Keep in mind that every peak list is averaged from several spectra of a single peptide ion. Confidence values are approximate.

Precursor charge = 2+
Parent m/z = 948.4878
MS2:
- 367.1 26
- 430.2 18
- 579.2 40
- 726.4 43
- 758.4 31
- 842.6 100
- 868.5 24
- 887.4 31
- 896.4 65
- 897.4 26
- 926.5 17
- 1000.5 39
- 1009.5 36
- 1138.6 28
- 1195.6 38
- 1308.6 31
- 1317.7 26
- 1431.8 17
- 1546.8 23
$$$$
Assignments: 579.2 b5, 726.4 b6, 758.4 y7, 842.6 y15++, 868.5 a8, 887.4 y8, 896.4 b8, 897.4 b8 isotope, 1000.5 y9, 1009.5 b9, 1138.6 b10, 1195.6 b11, 1308.6 b12, 1317.7 y12, 1431.8 y13, 1546.8 y14
Suggested sequence: VIHDNFGIIEGLMTTVH (prob. 99%)
Formula: C85H134N22O25S
Theoretical neutral mass: 1894.9611 Da
Matched intensity: 91%
Source protein: Glyceraldehyde-3-phosphate dehydrogenase 2, cytosolic (GAPC2, Q09054)
Position in protein: 165-181
Species: Zea mays

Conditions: The sample under study is from Zea mays. Note that fragmentation was by HCD. Fragment m/z values are accurate only to about 0.5.